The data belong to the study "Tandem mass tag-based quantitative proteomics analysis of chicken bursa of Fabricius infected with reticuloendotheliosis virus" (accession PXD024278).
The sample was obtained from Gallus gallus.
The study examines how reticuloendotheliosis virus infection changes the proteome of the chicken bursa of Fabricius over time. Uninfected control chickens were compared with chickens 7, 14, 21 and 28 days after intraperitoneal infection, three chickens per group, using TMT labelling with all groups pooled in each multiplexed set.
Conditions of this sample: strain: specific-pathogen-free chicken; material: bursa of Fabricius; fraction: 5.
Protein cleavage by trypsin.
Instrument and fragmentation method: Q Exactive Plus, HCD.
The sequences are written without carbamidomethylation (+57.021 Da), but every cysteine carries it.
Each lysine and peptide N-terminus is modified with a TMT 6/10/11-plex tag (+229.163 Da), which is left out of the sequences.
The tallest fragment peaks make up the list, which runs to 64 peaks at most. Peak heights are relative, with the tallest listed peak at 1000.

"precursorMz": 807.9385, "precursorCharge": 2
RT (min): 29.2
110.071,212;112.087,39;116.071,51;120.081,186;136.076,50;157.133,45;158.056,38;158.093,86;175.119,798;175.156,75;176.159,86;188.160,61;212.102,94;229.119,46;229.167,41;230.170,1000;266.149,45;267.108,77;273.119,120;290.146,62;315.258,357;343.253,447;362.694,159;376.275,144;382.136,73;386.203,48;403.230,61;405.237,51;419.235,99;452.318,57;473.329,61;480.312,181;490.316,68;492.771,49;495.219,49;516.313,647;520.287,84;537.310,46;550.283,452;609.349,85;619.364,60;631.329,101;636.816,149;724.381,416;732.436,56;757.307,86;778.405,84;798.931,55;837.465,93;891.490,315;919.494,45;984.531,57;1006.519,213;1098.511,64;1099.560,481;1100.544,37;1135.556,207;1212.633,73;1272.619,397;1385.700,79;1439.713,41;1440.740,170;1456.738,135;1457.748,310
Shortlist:
1. IHEDIFDIIDR: very strong, 99%
Molecular formula: C70[13C]4H116N17[15N]O22 | Calculated monoisotopic mass: 1613.8616 Da | Matched intensity: 78% | Protein match: Tubulin gamma chain (TUBG1, A0A8V0ZQB5) | Residues: 114-124 | Precursor neutral mass: 1613.862 Da | Order not fixed by the main ion series: none
Fragment matches:
- y1 +R, 175.12
- y2 +D, 290.15
- y3 +I, 403.23
- y4 +I, 516.31
- y6 +FD, 778.41
- y7 +I, 891.49
- y8 +D, 1006.52
- y9 +E, 1135.56
- y10 +H, 1272.62
- y10^2, 636.82
- b1 +I, 343.25
- b2 +H, 480.31
- b3 +E, 609.35
- b4 +D, 724.38
- b5 +I, 837.47
- b5^2, 419.24
- b6 +F, 984.53
- b6^2, 492.77
- b7 +D, 1099.56
- b7^2, 550.28
- b8 +I, 1212.63
- b10 +ID, 1440.74
- y1-NH3, 158.09
- y2-NH3, 273.12
- y3-NH3, 386.20
- a1, 315.26
- a2, 452.32
- precursor-H2O^2, 798.93
- internal DI, 229.12
- internal HE, 267.11
- internal HED, 382.14
- internal HEDI, 495.22
- immonium H, 110.07
- immonium R-NH3, 112.09
- immonium F, 120.08
- whole tag, 230.17